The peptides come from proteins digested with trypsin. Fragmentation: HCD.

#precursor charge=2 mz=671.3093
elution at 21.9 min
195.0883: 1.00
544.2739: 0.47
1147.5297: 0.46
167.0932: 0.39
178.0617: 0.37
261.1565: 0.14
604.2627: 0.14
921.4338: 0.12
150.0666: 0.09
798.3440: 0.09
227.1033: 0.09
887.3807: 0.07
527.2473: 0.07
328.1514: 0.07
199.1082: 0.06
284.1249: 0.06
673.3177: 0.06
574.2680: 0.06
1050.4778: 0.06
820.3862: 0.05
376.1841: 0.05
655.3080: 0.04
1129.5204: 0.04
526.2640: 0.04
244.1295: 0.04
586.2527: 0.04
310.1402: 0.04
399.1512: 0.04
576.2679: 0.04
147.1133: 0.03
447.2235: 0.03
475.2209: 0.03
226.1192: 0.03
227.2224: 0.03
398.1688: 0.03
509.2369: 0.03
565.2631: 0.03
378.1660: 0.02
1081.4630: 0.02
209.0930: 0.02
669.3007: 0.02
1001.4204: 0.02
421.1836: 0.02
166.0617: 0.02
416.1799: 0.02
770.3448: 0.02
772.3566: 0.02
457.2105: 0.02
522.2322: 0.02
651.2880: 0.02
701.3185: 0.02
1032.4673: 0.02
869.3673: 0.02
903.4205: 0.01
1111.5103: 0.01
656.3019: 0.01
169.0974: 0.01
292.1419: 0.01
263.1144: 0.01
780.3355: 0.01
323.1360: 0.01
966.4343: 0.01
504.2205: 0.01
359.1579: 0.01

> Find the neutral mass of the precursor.
M = (m/z − 1.00728) × 2 = 1340.604 Da.

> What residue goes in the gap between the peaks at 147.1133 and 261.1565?
The residue mass of asparagine (N) is 114.0429, which matches the gap of 114.0432.

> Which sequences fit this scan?
GHPETFEPADNK (firm)

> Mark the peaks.
147.11 = y1, 167.09 = a2, 169.10 = internal PA, 195.09 = b2, 199.11 = internal PE-28, 209.09 = internal PE-18, 227.10 = internal PE, 244.13 = y2-17, 261.16 = y2, 284.12 = internal PAD, 292.14 = b3, 310.14 = internal PET-18, 328.15 = internal PET, 359.16 = y3-17, 376.18 = y3, 378.17 = internal ETF, 398.17 = internal PADN, 421.18 = b4, 447.22 = y4, 475.22 = internal PETF, 504.22 = b5-18, 522.23 = b5, 526.26 = y5-18, 527.25 = y5-17, 544.27 = y5, 565.26 = y10-18(2+), 574.27 = y10(2+), 604.26 = internal PETFE, 651.29 = b6-18, 655.31 = y6-18, 669.30 = b6, 673.32 = y6, 701.32 = internal PETFEP, 770.34 = a7, 780.34 = b7-18, 798.34 = b7, 820.39 = y7, 903.42 = y8-18, 921.43 = y8, 966.43 = b9, 1032.47 = y9-18, 1050.48 = y9, 1081.46 = b10, 1129.52 = y10-18, 1147.53 = y10

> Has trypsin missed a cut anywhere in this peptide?
Count: 0.